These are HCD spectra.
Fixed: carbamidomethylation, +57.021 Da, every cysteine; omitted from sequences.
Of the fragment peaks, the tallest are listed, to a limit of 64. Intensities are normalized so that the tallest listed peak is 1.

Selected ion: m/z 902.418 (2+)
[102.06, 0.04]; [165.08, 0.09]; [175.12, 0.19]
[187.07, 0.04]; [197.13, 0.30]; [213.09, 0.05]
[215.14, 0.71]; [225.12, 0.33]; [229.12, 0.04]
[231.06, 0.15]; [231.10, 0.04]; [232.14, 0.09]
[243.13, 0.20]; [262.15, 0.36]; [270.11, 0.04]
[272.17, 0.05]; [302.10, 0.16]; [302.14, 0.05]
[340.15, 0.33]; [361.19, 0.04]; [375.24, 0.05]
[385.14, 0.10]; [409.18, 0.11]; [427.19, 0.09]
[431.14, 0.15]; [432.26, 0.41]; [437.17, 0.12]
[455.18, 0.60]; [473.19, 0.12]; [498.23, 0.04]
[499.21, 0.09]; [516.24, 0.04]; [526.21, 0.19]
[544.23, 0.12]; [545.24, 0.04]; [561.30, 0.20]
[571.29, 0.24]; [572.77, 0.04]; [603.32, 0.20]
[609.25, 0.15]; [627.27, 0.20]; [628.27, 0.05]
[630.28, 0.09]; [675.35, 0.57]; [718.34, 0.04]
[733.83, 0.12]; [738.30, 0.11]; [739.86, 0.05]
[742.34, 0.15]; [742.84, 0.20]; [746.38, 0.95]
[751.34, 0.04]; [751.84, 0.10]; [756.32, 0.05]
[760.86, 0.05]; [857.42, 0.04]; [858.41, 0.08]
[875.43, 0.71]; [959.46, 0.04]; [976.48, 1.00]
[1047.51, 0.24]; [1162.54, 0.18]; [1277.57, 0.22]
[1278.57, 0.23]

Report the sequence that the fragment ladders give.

Neutral precursor mass: 1802.821 Da, from m/z 902.418 at charge 2+.

y ions, from the C-terminus, starting at water plus a proton (19.018):
y1 175.12: +156.10 = R
y2 262.15: +87.03 = S
y3 375.24: +113.09 = L/I
y4 432.26: +57.02 = G
y5 561.30: +129.04 = E
y6 675.35: +114.05 = N
y7 746.38: +71.03 = A
y8 875.43: +129.05 = E
y9 976.48: +101.05 = T
y10 1047.51: +71.03 = A
y11 1162.54: +115.03 = D
y12 1277.57: +115.03 = D
MH+ exceeds the last y ion by 526.26, corresponding to a gap (residues unknown)

Together the steps give [526.26 Da]DDATEANEGLSR, with each open stretch written as its mass. Leu and Ile weigh the same, so both are written L.

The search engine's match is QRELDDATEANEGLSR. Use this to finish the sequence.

QREL weighs 526.286, for the gap of 526.26.
Whole peptide: calculated 1802.839 Da, measured 1802.821.

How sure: high
Ion assignments: 102.06 = immonium E, 175.12 = y1, 187.07 = int. DA, 213.09 = int. TE-H2O, 215.14 = int. EL-CO, 225.12 = int. EL-H2O, 229.12 = int. LD, 231.06 = int. DD, 231.10 = int. TE, 243.13 = int. EL, 262.15 = y2, 302.10 = int. DDA, 302.14 = int. ATE, 375.24 = y3, 432.26 = y4, 473.19 = int. ELDD, 561.30 = y5, 572.77 = y11-H2O^2, 630.28 = y12-H2O^2, 675.35 = y6, 746.38 = y7, 751.34 = y14-H2O^2, 751.84 = y14-NH3^2, 857.42 = y8-H2O, 875.43 = y8, 959.46 = y9-NH3, 976.48 = y9, 1047.51 = y10, 1162.54 = y11, 1277.57 = y12, 1278.57 = y12+i